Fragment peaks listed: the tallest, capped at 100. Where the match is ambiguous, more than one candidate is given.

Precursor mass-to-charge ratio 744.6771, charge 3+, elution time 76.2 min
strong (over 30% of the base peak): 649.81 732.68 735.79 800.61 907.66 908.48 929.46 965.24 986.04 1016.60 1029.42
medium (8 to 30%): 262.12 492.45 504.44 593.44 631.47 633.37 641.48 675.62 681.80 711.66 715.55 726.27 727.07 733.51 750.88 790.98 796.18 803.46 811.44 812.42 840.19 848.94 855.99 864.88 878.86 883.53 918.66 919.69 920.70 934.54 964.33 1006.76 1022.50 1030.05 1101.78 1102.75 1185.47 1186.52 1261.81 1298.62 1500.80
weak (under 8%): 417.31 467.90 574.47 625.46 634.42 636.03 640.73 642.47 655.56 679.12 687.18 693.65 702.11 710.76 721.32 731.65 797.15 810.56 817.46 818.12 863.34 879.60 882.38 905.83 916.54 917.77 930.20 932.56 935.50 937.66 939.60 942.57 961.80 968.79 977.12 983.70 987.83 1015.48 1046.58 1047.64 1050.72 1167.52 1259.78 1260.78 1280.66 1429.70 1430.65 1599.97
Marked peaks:
262.12	y2
467.90	y8++
504.44	y4
593.44	b12++
633.37	y5
649.81	b13++
715.55	b14++
732.68	y6
733.51	y6 M+1
750.88	b15++
800.61	b16++
803.46	y7
811.44	y15-H2O++
840.19	y16-H2O++
848.94	y16++
855.99	b17-H2O++
864.88	b17++
916.54	y8-H2O
920.70	b18-H2O++
929.46	b18++
934.54	y8
935.50	y8 M+1
977.12	b19-H2O++
986.04	b19++
1022.50	b11
1029.42	b20++
1047.64	y9
1167.52	b12-H2O
1185.47	b12
1186.52	b12 M+1
1280.66	b13-H2O
1298.62	b13
1429.70	b14
1430.65	b14 M+1
1500.80	b15
Peptide matches: {"EYGGEGGDTVGYIMAVEELSR": 0.99}
Elemental formula: C95H146N24O36S
Theoretical neutral mass: 2231.0052 Da
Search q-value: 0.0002
Protein: Butyryl-CoA dehydrogenase (bcd2, Q18AQ1)
Position in protein: 57-77
Taxon: Clostridioides difficile
Residues the ladder does not order: E1-E5, G6-G11

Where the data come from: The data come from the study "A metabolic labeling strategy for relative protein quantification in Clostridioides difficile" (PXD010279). Origin (species): Clostridioides difficile 630. Sample details: strain: 630Δerm; material: cells; extract: cytosolic protein fraction; medium: brain heart infusion (BHI) complex medium; time: late exponential phase; internal standard: 15N-labelled cells grown on 15N-CDCM. Digestion enzyme: trypsin. How were the spectra acquired? On LTQ Orbitrap Velos, using CID. Fragments were measured at unit resolution, so match them within 0.5 m/z.